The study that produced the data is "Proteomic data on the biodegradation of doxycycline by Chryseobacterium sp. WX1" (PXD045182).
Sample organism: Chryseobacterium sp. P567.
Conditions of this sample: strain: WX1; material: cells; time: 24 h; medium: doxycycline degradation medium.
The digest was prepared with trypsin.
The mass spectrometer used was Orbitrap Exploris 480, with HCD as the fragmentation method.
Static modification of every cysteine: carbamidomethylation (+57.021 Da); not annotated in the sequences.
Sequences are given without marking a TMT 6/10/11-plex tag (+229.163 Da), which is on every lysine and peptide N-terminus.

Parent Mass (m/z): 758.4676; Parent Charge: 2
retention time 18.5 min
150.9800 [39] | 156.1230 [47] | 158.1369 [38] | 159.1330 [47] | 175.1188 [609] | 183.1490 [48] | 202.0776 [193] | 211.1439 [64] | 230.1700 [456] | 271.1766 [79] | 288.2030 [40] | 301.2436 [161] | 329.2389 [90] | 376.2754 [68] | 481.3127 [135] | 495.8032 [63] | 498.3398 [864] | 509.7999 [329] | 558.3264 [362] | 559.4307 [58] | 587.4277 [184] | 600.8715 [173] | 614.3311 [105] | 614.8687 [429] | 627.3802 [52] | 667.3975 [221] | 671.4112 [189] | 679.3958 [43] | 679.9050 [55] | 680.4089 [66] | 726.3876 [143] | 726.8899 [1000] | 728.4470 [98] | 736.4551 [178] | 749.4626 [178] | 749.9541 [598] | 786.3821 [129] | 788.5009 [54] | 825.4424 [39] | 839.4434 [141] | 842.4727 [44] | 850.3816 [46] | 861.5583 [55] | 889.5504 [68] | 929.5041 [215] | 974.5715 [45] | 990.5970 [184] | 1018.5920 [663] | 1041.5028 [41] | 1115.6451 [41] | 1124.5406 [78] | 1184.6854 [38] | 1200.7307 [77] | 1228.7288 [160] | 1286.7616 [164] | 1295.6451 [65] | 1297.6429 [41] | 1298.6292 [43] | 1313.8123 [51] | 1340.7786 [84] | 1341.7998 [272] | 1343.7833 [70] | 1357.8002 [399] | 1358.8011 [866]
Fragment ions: 175.1188 = y1, 288.2030 = y2, 498.3398 = y4, 627.3802 = y5, 842.4727 = y7, 929.5041 = y8, 587.4277 = b1, 788.5009 = b3, 889.5504 = b4, 1018.5920 = b5, 509.7999 = b5++, 1115.6451 = b6, 558.3264 = b6++, 1228.7288 = b7, 614.8687 = b7++, 671.4112 = b8++, 271.1766 = y2-NH3, 481.3127 = y4-NH3, 825.4424 = y7-NH3, 559.4307 = a1, 861.5583 = a4, 990.5970 = a5, 1200.7307 = a7, 749.4626 = precursor-H2O++, 749.9541 = precursor-NH3++, 183.1490 = int(PI-CO), 211.1439 = int(PI), 230.1700 = tag ion
Shortlist:
1) KSNTEPIIR: 0.99
Mods: only the fixed ones
Elemental formula: C61[13C]8H120N16[15N]2O19
Theoretical neutral mass: 1514.9186 Da
Error: +1.3 ppm
Matched intensity: 54%
Backbone bonds with an ion: 8 of 8
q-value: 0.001
Order not shown by the fragments: none